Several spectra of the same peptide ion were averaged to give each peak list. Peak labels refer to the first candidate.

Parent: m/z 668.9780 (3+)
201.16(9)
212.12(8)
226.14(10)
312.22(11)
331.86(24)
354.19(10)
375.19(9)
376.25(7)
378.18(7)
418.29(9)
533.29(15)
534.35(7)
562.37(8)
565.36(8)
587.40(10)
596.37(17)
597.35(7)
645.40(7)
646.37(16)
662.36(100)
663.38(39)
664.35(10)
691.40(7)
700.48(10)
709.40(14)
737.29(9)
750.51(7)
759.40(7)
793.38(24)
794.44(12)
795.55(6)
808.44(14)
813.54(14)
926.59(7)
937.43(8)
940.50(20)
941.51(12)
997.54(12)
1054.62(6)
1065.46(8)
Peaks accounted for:
* 226.14 = y3++
* 331.86 = y5++
* 533.29 = b9++
* 565.36 = y4
* 645.40 = y5-NH3
* 662.36 = y5
* 663.38 = y5 13C
* 737.29 = b6
* 793.38 = y6
* 794.44 = y6 13C
* 808.44 = b7
* 937.43 = b8
* 940.50 = y7
* 941.51 = y7 13C
* 1065.46 = b9
Assignment: VFIM[Oxidation]DDAEQFMPNYLR (0.99)
Molecular formula: C90H133N21O27S2
Intensity explained: 57%
Cleavages seen: 8 of 15
Taxon: Escherichia coli

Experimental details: The sample derives from Escherichia coli. Tandem mass spectra were obtained by HCD. The fragment scans are low resolution (about ±0.5 m/z).